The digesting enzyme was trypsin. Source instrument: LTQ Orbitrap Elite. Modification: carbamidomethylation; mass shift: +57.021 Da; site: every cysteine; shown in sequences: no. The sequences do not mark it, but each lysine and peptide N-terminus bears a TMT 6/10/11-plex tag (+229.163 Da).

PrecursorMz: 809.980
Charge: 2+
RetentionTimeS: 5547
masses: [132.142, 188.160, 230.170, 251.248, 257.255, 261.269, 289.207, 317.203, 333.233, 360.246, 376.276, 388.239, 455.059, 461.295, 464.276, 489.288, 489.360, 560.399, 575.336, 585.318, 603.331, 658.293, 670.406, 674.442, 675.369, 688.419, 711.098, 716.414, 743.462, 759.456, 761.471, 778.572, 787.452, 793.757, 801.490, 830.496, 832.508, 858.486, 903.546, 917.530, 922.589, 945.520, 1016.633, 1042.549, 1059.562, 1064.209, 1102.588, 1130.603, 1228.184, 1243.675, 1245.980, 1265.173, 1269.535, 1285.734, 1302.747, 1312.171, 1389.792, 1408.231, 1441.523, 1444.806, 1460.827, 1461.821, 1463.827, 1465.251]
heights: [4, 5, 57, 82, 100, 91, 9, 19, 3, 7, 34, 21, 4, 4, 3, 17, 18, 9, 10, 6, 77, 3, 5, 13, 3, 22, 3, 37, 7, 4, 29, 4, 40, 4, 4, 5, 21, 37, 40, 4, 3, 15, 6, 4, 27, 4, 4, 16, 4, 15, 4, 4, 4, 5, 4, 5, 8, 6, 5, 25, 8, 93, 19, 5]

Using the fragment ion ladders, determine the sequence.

The precursor sits at m/z 809.980 with charge 2+, so the neutral mass is 1617.945 Da.

y-ion series, C-terminus onward, starting at 19.018 (water plus a proton):
y1 376.276: +357.258 = K(+229.16)
y2 489.360: +113.084 = L/I
y3 560.399: +71.039 = A
y4 674.442: +114.043 = N
y5 761.471: +87.029 = S
y6 832.508: +71.037 = A
y7 903.546: +71.038 = A
y8 1016.633: +113.087 = L/I
y? 1302.747: +286.114 = an unassigned stretch
What remains between the final y ion and the whole peptide (MH+)? 316.21 = S with the terminal +229.16

In the b series, reading runs from the N-terminus and begins at a proton (1.007):
b1 317.203: +316.196 = S with the terminal +229.16
b2 388.239: +71.036 = A
b3 489.288: +101.049 = T
b4 603.331: +114.043 = N
b5 716.414: +113.083 = L/I
b6 787.452: +71.038 = A
b7 858.486: +71.034 = A
b8 945.520: +87.034 = S
b9 1059.562: +114.042 = N
b10 1130.603: +71.041 = A
b11 1243.675: +113.072 = L/I
Last b ion to MH+ minus water: 357.27 = K(+229.16)

SATNIAASNALK matches; calculated mass 1617.946 Da. Telling L from I takes more than these masses.

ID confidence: 0.99
Labelled peaks:
376.276  y1
489.360  y2
560.399  y3
674.442  y4
761.471  y5
832.508  y6
903.546  y7
1016.633  y8
1302.747  y11
317.203  b1
388.239  b2
489.288  b3
603.331  b4
716.414  b5
787.452  b6
858.486  b7
945.520  b8
1059.562  b9
1130.603  b10
1243.675  b11
743.462  y5-H2O
1285.734  y11-NH3
585.318  b4-H2O
289.207  a1
360.246  a2
461.295  a3
575.336  a4
688.419  a5
759.456  a6
830.496  a7
917.530  a8
230.170  whole tag